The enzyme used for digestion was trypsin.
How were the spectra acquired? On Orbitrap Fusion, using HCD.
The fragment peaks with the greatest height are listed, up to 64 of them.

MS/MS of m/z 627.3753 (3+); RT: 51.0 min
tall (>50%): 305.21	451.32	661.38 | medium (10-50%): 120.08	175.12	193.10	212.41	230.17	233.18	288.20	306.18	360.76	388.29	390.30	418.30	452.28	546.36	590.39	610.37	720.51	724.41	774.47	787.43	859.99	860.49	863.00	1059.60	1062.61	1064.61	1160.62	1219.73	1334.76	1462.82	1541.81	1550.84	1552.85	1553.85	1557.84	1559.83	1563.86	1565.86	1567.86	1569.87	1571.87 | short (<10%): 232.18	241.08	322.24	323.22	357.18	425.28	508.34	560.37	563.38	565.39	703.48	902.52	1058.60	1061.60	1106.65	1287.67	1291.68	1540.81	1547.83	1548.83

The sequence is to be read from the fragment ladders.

The precursor at m/z 627.3753 with charge 3+ has a neutral mass of 1879.104 Da.

The y series is read from the C-terminus and starts from water plus a proton (19.018):
y1 451.32: +432.30 = K(+304.21)
y3 720.51: +269.19 = a gap that fits L/I + R (order open)
y(n) 1106.65: +386.14 = a gap (residues unknown)
y(n) 1219.73: +113.08 = L/I
y(n) 1334.76: +115.03 = D
y(n) 1462.82: +128.06 = Q
MH+ - last y ion: 417.29 = L/I with the terminal +304.21

Start at 1.007 (a proton) and follow the b series from the N-terminus:
b1 418.30: +417.29 = L/I with the terminal +304.21
b2 546.36: +128.06 = Q
b3 661.38: +115.02 = D
b4 774.47: +113.09 = L/I
b5 902.52: +128.05 = Q
b7 1160.62: +258.10 = a mass that would fit E + E
Subtracting water and the last b ion from MH+: 701.48 = a gap (residues unknown)

Result: (tmtpro)-LQDLQ(258.10 Da)(269.19 Da)K(tmtpro), incomplete where a mass is shown. L stands for leucine or isoleucine, which have the same mass.

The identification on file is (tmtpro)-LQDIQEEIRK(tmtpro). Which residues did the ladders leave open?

258.10 = EE (calculated 258.085)
269.19 = IR (calculated 269.185)
Whole peptide: calculated 1879.102 Da, measured 1879.104.

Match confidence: 99%
Fragment matches:
- intact tag, 305.21
- int. QDI, 357.18
- y3 2+, 360.76
- a1, 390.30
- b1, 418.30
- y4 2+, 425.28
- y1, 451.32
- b2, 546.36
- y2-NH3, 590.39
- y7 2+, 610.37
- b3, 661.38
- y3-NH3, 703.48
- y3, 720.51
- b4, 774.47
- b5, 902.52
- y6, 1106.65
- b7, 1160.62
- y7, 1219.73
- y8, 1334.76
- y9, 1462.82